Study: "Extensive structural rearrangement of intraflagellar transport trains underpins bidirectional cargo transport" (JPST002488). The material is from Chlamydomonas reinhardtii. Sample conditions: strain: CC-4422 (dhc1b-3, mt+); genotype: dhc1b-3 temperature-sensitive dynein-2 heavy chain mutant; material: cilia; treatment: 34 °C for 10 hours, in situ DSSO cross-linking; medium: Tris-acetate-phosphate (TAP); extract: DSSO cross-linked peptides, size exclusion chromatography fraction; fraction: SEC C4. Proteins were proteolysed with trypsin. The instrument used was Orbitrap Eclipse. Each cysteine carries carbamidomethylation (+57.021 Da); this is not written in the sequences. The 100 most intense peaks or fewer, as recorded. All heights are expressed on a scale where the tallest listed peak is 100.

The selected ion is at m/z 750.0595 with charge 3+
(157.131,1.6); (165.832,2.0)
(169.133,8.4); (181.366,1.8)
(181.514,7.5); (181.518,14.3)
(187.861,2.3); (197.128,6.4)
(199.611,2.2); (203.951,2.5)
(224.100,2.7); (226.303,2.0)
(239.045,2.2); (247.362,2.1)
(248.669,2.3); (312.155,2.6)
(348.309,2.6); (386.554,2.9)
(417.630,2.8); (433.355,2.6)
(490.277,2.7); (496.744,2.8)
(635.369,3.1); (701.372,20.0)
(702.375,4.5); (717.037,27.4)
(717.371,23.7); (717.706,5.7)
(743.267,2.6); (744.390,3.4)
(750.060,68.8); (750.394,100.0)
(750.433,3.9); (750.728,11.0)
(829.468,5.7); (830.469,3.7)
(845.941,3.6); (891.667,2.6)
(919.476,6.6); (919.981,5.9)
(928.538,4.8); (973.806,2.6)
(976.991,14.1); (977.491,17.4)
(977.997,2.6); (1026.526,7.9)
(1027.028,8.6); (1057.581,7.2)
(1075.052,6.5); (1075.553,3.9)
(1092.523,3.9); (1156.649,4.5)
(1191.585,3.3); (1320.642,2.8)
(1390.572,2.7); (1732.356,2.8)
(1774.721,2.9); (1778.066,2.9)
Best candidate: VPVDFEYEIVEVKPNPAFR (99%)
Modifications: none | Calculated mass: 2247.1576 Da | Share of listed intensity explained: 83% | Backbone bonds with an ion: 12 of 18 | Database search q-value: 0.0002 | Neutral mass: 2247.157 Da | Order not shown by the fragments: E6-E8, P14-N15, P16-R19
Explained peaks: {"490.277": "y4", "701.372": "y6", "829.468": "y7", "928.538": "y8", "1057.581": "y9", "1156.649": "y10", "635.369": "y11^2", "845.941": "y14^2", "919.476": "y15^2", "976.991": "y16^2", "1026.526": "y17^2", "1075.052": "y18^2", "717.037": "y18^3", "197.128": "b2", "1092.523": "b9", "1191.585": "b10", "1320.642": "b11", "169.133": "a2", "744.390": "prec-17^3", "750.060": "prec^3", "312.155": "int. PVD", "702.375": "y6 13C", "717.371": "y18^3 13C", "717.706": "y18^3 13C2", "750.394": "prec^3 13C", "750.728": "prec^3 13C2", "830.469": "y7 13C", "919.981": "y15^2 13C", "977.491": "y16^2 13C", "977.997": "y16^2 13C2", "1027.028": "y17^2 13C", "1075.553": "y18^2 13C"}